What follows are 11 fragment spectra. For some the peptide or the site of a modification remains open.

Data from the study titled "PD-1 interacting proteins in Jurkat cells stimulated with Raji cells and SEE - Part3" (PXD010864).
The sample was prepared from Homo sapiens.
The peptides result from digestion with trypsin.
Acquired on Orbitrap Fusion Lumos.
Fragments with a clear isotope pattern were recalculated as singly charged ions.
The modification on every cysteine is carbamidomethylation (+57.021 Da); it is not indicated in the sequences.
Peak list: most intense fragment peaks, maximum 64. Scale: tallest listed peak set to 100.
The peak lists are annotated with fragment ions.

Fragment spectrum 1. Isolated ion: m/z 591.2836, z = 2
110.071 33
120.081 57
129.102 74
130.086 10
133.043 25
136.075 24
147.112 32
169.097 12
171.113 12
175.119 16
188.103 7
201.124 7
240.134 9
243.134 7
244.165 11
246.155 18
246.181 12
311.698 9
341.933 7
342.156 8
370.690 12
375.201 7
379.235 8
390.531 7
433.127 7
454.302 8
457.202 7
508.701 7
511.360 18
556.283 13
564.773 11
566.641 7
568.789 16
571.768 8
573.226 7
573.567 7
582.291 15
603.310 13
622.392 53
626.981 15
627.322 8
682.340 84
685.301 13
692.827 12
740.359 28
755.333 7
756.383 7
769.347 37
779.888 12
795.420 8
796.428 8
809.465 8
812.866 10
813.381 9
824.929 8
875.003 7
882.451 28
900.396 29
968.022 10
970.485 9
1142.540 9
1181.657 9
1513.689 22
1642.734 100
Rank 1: unidentified

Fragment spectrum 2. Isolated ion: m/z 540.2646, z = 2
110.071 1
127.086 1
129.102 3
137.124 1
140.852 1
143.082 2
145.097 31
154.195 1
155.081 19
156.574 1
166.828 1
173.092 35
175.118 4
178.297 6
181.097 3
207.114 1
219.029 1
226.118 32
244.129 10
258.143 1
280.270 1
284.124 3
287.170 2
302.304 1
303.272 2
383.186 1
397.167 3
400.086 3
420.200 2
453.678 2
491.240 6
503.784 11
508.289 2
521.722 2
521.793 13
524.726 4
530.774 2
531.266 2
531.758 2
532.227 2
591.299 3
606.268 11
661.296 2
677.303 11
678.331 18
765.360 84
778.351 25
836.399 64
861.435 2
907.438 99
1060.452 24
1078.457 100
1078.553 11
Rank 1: no confident match

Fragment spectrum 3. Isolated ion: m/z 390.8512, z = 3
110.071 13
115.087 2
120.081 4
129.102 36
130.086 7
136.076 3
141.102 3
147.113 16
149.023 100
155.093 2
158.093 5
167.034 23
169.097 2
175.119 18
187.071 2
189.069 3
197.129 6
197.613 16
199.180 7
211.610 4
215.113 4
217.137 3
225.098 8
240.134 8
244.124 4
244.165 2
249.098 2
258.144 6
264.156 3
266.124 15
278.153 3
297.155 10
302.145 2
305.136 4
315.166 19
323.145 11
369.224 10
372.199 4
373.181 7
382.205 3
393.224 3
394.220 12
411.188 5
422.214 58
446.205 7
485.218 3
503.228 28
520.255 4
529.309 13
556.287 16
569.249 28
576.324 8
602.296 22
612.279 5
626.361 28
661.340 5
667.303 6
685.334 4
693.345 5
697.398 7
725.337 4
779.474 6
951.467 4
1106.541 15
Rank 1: no peptide assigned

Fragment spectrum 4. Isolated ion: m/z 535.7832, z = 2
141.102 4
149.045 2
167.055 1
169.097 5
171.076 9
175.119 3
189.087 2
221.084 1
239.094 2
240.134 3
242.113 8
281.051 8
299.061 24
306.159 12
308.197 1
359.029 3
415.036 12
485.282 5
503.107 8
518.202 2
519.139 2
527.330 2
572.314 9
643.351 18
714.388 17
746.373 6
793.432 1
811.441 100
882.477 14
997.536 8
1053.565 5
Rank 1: no peptide assigned

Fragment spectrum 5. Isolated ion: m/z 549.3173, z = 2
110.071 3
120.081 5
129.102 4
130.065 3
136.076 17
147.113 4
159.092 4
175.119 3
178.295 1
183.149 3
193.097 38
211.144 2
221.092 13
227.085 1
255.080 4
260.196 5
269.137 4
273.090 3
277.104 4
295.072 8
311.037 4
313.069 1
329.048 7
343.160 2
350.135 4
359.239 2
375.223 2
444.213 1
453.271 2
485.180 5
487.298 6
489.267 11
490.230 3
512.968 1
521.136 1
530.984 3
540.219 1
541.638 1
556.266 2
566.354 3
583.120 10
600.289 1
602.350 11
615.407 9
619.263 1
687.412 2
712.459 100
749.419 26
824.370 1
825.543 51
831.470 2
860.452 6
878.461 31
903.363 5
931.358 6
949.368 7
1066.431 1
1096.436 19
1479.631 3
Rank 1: unidentified

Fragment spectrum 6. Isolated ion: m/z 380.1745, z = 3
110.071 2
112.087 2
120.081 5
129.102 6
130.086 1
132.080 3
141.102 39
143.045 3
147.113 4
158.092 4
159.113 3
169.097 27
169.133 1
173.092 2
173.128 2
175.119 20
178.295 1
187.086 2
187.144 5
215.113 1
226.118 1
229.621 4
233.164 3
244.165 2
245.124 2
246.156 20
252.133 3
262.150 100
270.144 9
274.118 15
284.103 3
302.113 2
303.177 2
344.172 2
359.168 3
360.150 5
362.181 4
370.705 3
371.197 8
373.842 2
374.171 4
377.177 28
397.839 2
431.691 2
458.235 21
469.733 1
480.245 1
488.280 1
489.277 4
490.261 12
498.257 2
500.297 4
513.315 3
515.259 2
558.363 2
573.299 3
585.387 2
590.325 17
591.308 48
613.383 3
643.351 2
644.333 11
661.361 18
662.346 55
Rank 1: no reliable match

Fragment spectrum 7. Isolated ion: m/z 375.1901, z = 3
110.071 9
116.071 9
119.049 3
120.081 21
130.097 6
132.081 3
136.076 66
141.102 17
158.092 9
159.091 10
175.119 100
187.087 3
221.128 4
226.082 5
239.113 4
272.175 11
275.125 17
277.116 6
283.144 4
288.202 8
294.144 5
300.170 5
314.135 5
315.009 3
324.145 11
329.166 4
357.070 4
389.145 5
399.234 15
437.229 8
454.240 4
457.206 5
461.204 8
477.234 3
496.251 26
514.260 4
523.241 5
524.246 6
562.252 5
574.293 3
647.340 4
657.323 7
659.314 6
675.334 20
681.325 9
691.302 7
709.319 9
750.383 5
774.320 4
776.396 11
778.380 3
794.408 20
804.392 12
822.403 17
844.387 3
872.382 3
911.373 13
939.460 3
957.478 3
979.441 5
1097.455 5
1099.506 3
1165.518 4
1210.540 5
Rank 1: unknown

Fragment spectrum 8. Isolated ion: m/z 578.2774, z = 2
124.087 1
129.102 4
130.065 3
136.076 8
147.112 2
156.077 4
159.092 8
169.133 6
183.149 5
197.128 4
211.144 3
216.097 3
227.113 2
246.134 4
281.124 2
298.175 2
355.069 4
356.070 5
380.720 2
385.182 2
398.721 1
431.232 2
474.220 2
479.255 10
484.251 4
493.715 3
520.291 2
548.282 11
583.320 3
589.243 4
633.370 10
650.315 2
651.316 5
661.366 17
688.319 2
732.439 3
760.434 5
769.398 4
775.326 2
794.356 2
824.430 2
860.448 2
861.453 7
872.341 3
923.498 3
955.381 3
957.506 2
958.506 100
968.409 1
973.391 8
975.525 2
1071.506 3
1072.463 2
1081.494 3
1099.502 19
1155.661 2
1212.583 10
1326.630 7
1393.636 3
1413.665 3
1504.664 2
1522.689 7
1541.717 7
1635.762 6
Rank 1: no confident match

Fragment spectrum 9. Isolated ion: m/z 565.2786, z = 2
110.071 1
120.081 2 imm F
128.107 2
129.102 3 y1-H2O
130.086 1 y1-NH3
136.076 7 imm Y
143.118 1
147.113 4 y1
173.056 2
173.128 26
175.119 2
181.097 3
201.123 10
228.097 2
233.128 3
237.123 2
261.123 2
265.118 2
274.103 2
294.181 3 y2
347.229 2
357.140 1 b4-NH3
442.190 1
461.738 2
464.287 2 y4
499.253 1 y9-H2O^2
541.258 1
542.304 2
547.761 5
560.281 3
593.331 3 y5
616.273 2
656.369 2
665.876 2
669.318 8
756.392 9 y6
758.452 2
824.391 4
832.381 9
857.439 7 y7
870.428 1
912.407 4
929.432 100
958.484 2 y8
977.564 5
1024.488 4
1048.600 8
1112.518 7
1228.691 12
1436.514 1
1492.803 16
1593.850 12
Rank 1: NGTTYEGIFK (very likely, 90%)
Molecular formula: C51H76N12O17
Explained intensity: 14%

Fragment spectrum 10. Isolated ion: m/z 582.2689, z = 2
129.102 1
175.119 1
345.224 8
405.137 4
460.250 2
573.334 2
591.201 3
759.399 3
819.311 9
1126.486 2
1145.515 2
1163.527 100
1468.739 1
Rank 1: unknown

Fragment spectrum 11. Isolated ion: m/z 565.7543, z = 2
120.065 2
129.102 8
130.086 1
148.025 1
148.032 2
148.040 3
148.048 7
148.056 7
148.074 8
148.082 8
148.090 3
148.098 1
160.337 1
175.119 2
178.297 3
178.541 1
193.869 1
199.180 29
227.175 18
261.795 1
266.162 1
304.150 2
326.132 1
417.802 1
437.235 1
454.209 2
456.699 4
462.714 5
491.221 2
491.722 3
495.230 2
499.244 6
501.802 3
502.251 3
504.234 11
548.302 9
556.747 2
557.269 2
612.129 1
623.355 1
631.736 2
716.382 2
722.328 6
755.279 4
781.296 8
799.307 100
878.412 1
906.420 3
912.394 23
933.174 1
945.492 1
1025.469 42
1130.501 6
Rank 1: none found